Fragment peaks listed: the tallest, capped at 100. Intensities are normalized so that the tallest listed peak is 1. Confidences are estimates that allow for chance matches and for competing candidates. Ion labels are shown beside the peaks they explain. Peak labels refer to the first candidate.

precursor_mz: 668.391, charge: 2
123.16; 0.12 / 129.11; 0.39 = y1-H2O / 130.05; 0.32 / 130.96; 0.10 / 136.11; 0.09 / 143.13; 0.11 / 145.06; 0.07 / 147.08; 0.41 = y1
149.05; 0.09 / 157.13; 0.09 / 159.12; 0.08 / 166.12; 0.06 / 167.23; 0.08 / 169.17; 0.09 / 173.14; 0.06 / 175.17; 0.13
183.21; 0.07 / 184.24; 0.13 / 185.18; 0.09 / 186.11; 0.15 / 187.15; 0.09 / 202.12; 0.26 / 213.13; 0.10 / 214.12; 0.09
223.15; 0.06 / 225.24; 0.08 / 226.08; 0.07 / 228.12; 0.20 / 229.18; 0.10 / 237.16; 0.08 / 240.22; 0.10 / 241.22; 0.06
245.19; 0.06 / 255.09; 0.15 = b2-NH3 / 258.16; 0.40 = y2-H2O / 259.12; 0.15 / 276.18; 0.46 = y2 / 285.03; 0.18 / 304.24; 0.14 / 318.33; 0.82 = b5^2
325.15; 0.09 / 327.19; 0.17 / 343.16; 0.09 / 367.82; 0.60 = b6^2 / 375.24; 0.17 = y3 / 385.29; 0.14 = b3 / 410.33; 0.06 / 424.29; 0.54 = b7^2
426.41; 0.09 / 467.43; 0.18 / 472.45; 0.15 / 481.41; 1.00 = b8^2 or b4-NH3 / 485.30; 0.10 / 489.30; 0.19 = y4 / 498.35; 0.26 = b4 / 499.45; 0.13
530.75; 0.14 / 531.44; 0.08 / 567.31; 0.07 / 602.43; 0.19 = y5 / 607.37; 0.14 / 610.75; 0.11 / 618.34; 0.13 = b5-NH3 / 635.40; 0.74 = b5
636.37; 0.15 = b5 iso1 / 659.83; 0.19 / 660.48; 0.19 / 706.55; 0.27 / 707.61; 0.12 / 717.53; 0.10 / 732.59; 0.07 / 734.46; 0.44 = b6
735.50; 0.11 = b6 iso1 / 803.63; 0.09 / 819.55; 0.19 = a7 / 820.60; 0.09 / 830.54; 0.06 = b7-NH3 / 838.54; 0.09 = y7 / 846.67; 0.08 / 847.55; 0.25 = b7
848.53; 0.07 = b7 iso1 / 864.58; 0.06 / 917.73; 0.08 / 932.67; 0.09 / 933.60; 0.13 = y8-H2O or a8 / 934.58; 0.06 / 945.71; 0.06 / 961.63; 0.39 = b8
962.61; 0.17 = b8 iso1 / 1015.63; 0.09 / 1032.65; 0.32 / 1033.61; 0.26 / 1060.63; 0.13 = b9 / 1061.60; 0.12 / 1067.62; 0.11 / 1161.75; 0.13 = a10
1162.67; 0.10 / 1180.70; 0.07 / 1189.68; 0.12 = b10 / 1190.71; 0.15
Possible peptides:
* DRLIHVLNVEK [99%]
Calculated mass: 1334.7670 Da; Explained intensity: 53%; Bond coverage: 8 of 10; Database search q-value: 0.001; Protein: WD repeat-containing protein 62 (WDR62, O43379); Protein positions: 558-568; Neutral mass: 1334.767 Da; Order not fixed by the main ion series: D1-L3

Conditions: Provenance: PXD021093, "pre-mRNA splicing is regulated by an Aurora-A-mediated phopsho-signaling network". The sample under study is from Homo sapiens. Conditions of this sample: strain: U2OS; material: whole cell extract; treatment: paclitaxel (mitotic arrest); dose: 1 µg/ml; time: 18 h; extract: anti-GFP affinity purification, on-bead digest. The digest was prepared with trypsin. Instrument = Orbitrap Fusion. MS2 resolution: low (0.5 m/z tolerance).